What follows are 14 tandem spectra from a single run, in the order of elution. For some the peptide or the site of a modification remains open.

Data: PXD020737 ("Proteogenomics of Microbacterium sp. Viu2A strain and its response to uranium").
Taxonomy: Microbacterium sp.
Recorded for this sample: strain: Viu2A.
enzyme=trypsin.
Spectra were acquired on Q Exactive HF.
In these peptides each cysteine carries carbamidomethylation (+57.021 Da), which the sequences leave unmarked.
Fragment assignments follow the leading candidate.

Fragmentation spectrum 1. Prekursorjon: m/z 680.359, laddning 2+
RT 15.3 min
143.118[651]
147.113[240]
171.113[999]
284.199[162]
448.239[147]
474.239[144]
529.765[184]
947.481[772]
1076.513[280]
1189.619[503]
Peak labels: a2 = 143.12, y1 = 147.11, b2 = 171.11, b3 = 284.20, y4 = 448.24, y9^2 = 474.24, y10-H2O^2 = 529.77, y9 = 947.48, y10 = 1076.51, y11 = 1189.62
Plausible peptides:
#1 AVLEGANKETAEK | good
Modified residues: none | Calculated monoisotopic mass: 1358.7042 Da | Matched intensity: 100% | Precursor neutral mass: 1358.703 Da

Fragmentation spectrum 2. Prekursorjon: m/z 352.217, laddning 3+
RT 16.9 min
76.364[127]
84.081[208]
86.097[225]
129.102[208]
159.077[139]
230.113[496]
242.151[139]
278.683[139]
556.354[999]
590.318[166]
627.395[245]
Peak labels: imm. K-NH3 = 84.08, y1-H2O = 129.10, internal SA = 159.08, internal SAA = 230.11, internal AAV = 242.15, y5^2 = 278.68, y5 = 556.35, y6 = 627.40
Plausible peptides:
#1 VSAAVAPGVRK | tentative
Precursor neutral mass: 1053.629 Da

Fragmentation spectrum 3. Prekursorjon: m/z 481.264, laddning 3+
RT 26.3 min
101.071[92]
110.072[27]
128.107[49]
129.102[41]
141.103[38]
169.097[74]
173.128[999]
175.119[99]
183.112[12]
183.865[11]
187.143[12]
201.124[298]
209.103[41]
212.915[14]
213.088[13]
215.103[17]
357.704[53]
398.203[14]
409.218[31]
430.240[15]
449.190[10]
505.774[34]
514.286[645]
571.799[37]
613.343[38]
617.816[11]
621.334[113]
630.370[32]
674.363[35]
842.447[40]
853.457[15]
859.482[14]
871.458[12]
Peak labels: internal PA-CO = 141.10, internal PA = 169.10, a2 = 173.13, y1 = 175.12, b2-H2O = 183.11, b2 = 201.12, internal DP = 213.09, internal VD = 215.10, internal PATGA = 398.20, y8^2 = 430.24, y10-NH3^2 = 505.77, y10^2 = 514.29, y11^2 = 571.80, y5-NH3 = 613.34, y12^2 = 621.33, y5 = 630.37, y8-NH3 = 842.45, y8 = 859.48
Plausible peptides:
#1 TVVDPATGAPTTRR | good
Modified residues: none | Calculated monoisotopic mass: 1440.7685 Da | Matched intensity: 85% | Protein match: DUF6458 domain-containing protein (F6W70_08000, A0A4Y4B5I5) | Precursor neutral mass: 1440.770 Da

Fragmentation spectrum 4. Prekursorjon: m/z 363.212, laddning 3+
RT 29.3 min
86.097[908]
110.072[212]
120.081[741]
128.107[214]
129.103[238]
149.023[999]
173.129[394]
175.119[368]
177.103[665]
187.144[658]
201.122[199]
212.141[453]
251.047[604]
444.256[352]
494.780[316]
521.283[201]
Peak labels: imm. L/I = 86.10, a2 = 173.13, y1 = 175.12, b2 = 201.12, y8^2 = 444.26, y9^2 = 494.78
Plausible peptides:
#1 VTLSVEGARR | good
Modified residues: none | Calculated monoisotopic mass: 1086.6146 Da | Matched intensity: 34% | Precursor neutral mass: 1086.614 Da

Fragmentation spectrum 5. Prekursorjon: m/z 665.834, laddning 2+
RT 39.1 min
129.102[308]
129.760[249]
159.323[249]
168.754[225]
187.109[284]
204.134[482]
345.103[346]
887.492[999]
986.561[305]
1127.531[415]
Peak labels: y1-H2O = 129.10, y2-NH3 = 187.11, y2 = 204.13, b4 = 345.10, y8 = 887.49, y9 = 986.56, b11 = 1127.53
Plausible peptides:
#1 DGGDVIVRDAEGK | good
Modified residues: none | Calculated monoisotopic mass: 1329.6525 Da | Matched intensity: 81% | Precursor neutral mass: 1329.653 Da

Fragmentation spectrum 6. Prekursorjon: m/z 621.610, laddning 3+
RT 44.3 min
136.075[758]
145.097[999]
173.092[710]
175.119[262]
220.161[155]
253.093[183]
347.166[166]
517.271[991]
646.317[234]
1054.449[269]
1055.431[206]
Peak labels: imm. Y = 136.08, a2 = 145.10, b2 = 173.09, y1 = 175.12, internal DH = 253.09, y3 = 347.17, y5 = 517.27, y6 = 646.32, b10 = 1054.45
Plausible peptides:
#1 TALADHDQSDYEGLGDR | good
Modified residues: none | Calculated monoisotopic mass: 1861.8078 Da | Matched intensity: 93% | Precursor neutral mass: 1861.808 Da

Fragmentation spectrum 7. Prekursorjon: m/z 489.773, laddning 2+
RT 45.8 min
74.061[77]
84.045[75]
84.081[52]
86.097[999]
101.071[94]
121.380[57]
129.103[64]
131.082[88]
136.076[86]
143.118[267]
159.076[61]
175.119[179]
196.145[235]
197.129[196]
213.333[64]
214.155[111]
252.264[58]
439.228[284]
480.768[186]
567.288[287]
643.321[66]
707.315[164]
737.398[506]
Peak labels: imm. T = 74.06, imm. Q-NH3 = 84.05, imm. L/I = 86.10, a1 = 101.07, imm. Y = 136.08, y1 = 175.12, a2 = 214.16, y3 = 439.23, parent-H2O^2 = 480.77, y4 = 567.29, y6 = 737.40
Plausible peptides:
#1 QLGLQTYR | firm
Modified residues: none | Calculated monoisotopic mass: 977.5294 Da | Matched intensity: 68% | Precursor neutral mass: 977.531 Da

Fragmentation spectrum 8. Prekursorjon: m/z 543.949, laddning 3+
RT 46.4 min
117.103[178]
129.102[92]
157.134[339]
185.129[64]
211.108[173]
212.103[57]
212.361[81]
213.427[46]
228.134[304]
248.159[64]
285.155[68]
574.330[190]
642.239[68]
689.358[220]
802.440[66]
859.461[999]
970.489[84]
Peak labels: y8 = 859.46
Plausible peptides:
#1 KNAAAEADRLASDAAR | tentative
Precursor neutral mass: 1628.825 Da

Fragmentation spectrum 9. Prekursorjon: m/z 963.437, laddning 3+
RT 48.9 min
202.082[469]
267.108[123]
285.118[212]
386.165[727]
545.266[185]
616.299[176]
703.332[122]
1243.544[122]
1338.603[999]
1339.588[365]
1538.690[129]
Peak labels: b2 = 202.08, b3-H2O = 285.12, b4-H2O = 386.17, y5 = 545.27, y6 = 616.30, y7 = 703.33, y14 = 1338.60, y16 = 1538.69
Plausible peptides:
#1 NSTTPVGSTFTEGAAEPASGEGHSAPSADR | tentative
Precursor neutral mass: 2887.289 Da

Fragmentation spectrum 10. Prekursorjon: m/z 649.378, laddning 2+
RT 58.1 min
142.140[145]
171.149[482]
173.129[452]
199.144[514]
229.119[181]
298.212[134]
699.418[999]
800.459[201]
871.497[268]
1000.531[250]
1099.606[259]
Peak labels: a2 = 171.15, b2 = 199.14, internal VE = 229.12, b3 = 298.21, y7 = 699.42, y8 = 800.46, y9 = 871.50, y10 = 1000.53, y11 = 1099.61
Plausible peptides:
#1 VVVEATPAALATR | good
Modified residues: none | Calculated monoisotopic mass: 1296.7402 Da | Matched intensity: 85% | Protein match: 6-phosphogluconolactonase (pgl, A0AAD3X5S5) | Precursor neutral mass: 1296.741 Da

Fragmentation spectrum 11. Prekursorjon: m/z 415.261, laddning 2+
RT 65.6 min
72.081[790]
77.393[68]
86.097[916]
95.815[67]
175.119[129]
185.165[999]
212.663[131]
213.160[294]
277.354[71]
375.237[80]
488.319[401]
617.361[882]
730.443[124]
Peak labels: imm. V = 72.08, imm. L/I = 86.10, y1 = 175.12, a2 = 185.17, b2 = 213.16, y3 = 375.24, y4 = 488.32, y5 = 617.36, y6 = 730.44
Plausible peptides:
#1 VLELSLR | firm
Modified residues: none | Calculated monoisotopic mass: 828.5069 Da | Matched intensity: 93% | Precursor neutral mass: 828.507 Da

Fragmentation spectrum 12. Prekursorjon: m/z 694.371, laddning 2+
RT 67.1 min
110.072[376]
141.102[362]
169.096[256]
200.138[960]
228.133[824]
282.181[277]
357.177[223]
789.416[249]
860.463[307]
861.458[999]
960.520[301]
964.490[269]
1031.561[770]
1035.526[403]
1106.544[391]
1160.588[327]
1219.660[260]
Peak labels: a2 = 141.10, b2 = 169.10, b3 = 282.18, y8 = 964.49, y9 = 1035.53, y10 = 1106.54, y11 = 1219.66
Plausible peptides:
#1 APLAADYAAQLQR | good
Modified residues: none | Calculated monoisotopic mass: 1386.7256 Da | Matched intensity: 29% | Precursor neutral mass: 1386.727 Da

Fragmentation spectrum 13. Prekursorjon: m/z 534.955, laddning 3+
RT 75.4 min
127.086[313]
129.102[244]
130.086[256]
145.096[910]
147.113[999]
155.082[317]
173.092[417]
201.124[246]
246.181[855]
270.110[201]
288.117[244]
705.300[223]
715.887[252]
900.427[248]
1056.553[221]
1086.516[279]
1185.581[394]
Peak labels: y1-H2O = 129.10, y1-NH3 = 130.09, a2 = 145.10, y1 = 147.11, b2-H2O = 155.08, b2 = 173.09, y2 = 246.18, b3-H2O = 270.11, b3 = 288.12, y12^2 = 715.89
Plausible peptides:
#1 ATDLLGERTDWVVK | good
Modified residues: none | Calculated monoisotopic mass: 1601.8413 Da | Matched intensity: 71% | Precursor neutral mass: 1601.843 Da

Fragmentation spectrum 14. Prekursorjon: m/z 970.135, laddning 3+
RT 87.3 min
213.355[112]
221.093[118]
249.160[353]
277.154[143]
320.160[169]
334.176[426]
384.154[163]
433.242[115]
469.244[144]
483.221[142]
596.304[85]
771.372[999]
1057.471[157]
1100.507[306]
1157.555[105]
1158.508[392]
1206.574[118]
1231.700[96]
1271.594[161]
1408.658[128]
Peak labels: internal YG = 221.09, a2 = 249.16, b2 = 277.15, internal GYV = 320.16, b3 = 334.18, internal YGY = 384.15, internal GYVL = 433.24, internal YGYV = 483.22, b5 = 596.30, y8 = 771.37, y11 = 1057.47, y23^2 = 1100.51, y12 = 1158.51, y25^2 = 1206.57, y13 = 1271.59, y14 = 1408.66
Plausible peptides:
#1 IYGYVLGGGVTADAYHITGNDPEGNGAAR | good
Modified residues: none | Calculated monoisotopic mass: 2907.3787 Da | Matched intensity: 90% | Precursor neutral mass: 2907.383 Da